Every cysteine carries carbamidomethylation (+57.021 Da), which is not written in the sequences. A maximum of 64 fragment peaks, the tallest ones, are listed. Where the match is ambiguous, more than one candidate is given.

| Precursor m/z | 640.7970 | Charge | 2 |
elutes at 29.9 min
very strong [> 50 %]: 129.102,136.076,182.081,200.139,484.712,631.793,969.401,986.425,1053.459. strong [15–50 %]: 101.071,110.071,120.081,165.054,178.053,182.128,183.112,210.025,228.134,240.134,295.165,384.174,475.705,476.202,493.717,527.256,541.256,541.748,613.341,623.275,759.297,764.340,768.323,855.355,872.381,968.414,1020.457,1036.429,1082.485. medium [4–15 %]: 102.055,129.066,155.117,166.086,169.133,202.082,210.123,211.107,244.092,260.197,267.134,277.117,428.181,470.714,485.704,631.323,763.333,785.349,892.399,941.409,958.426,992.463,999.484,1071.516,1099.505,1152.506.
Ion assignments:
m/z 182.081: y1 +Y
m/z 295.165: y2 +L
m/z 1053.459: y9
m/z 228.134: b2 +QV
m/z 785.349: b7
m/z 872.381: b8 +S
m/z 986.425: b9 +N
m/z 493.717: b9++
m/z 1099.505: b10 +L
m/z 1036.429: y9-NH3
m/z 210.123: b2-H2O
m/z 211.107: b2-NH3
m/z 768.323: b7-NH3
m/z 384.174: b7-H2O++
m/z 855.355: b8-NH3
m/z 428.181: b8-NH3++
m/z 968.414: b9-H2O
m/z 969.401: b9-NH3
m/z 484.712: b9-H2O++
m/z 1082.485: b10-NH3
m/z 541.256: b10-H2O++
m/z 541.748: b10-NH3++
m/z 101.071: a1
m/z 200.139: a2
m/z 958.426: a9
m/z 1071.516: a10
m/z 631.793: parent-H2O++
m/z 202.082: internal SN
m/z 136.076: imm. Y
Best match: QVGNRDDSNLY
Confidence: 0.99
Mods: none; Molecular formula: C52H81N17O21; Bond coverage: 5 of 10; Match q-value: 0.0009; Organism: Homo sapiens; Neutral mass: 1279.579 Da

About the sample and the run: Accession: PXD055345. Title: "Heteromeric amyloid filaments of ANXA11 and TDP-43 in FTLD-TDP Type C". The analysed material came from Homo sapiens. Sarkosyl-insoluble filaments, HFIP disassembly, urea, reduction/alkylation, chymotrypsin digestion, STAGE-tip fractionation (5-60% MeCN), nanoLC C18, Q Exactive Plus, DDA top15. The sample: material: prefrontal cortex, sarkosyl-insoluble filament extract; clinical group: FTLD-TDP type C; extract: sarkosyl-insoluble, chymotrypsin digest; fraction: 1. The protease here was chymotrypsin. Which instrument and fragmentation? Q Exactive Plus and HCD.